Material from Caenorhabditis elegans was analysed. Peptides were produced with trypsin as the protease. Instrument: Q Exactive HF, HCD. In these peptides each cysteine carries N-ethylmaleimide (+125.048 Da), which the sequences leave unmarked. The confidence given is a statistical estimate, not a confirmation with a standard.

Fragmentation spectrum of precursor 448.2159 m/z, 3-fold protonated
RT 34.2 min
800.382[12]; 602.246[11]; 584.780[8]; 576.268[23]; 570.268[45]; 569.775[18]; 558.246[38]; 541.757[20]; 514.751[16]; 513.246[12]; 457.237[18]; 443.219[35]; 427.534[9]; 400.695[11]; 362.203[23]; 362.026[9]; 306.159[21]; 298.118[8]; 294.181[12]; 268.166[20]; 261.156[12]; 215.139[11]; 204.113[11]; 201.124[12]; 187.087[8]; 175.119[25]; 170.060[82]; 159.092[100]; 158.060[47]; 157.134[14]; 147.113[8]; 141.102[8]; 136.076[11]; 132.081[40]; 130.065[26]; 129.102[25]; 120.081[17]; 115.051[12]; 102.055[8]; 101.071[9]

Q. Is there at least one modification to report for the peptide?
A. Yes, this peptide carries a diglycine remnant of ubiquitin on K5.

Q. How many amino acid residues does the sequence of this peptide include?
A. 9 residues long.

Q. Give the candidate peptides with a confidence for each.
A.
- WQDLK[+114.0429]DHMR | 0.99

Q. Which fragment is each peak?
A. 101.071 [imm Q]; 159.092 [imm W]; 175.119 [y1]; 298.118 [b2-NH3]; 306.159 [y2]; 400.695 [y5(2+)]; 443.219 [y3]; 457.237 [y6(2+)]; 514.751 [y7(2+)]; 558.246 [y4]; 569.775 [y8-H2O(2+)]; 570.268 [y8-NH3(2+)]; 800.382 [y5]

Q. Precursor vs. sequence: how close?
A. Calculated m/z: 448.2155; error: +0.8 ppm.

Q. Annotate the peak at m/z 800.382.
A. The peak at m/z 800.382 is the ion y5, which here means the last 5 residues (KDHMR), charge 1+.

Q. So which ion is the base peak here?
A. m/z 159.092: imm W, the immonium ion of tryptophan.

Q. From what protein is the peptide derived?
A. Probable splicing factor, arginine/serine-rich 3 (rsp-3, Q9NEW6), residues 136 to 144.